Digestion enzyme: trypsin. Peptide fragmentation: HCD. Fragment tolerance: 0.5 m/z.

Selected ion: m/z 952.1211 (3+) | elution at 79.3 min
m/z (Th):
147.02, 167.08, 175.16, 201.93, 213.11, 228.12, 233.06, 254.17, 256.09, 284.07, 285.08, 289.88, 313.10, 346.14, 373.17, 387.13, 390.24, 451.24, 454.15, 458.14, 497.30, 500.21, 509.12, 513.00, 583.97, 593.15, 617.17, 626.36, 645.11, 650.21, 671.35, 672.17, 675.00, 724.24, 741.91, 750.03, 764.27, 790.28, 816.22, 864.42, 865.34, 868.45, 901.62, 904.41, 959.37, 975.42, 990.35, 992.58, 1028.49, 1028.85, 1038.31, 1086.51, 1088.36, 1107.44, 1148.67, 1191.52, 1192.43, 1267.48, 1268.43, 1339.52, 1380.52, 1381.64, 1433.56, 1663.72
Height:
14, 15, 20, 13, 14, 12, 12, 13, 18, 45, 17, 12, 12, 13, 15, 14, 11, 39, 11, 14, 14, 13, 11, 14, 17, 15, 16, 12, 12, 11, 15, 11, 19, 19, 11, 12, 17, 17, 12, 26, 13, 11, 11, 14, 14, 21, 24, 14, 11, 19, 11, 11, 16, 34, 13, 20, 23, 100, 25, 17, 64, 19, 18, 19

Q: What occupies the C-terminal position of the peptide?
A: Arginine (R)

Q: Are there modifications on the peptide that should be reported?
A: Yes. To be listed: carbamidomethylation on C15.

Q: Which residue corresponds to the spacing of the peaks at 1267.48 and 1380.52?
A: Observed difference: 113.04. Matching residue: leucine or isoleucine (L/I). Residue mass: 113.08.

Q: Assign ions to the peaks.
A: 175.16 is y1, 451.24 is y3, 284.07 is y4^2+, 864.42 is y7, 1107.44 is y9, 1267.48 is y10, 1380.52 is y11, 1663.72 is y13, 1192.43 is y20^2+, 228.12 is b2, 790.28 is b7, 990.35 is b9, 1191.52 is b11, 645.11 is b12^2+, 975.42 is y8-NH3, 454.15 is b4-NH3, 500.21 is a5, 865.34 is y7 isotope, 1268.43 is y10 isotope, 1381.64 is y11 isotope

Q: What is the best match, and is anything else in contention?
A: {"NLKDGFDISSNPWIC[+57.0215]DQNLADLYR": "confident, 99%"}

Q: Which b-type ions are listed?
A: b2, b7, b9, b11 and b12.

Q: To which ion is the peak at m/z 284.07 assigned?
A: The ion at m/z 284.07 is y4^2+, corresponding to the last 4 residues (DLYR), charge 2+.

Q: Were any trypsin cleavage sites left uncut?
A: The count is 1, after K3.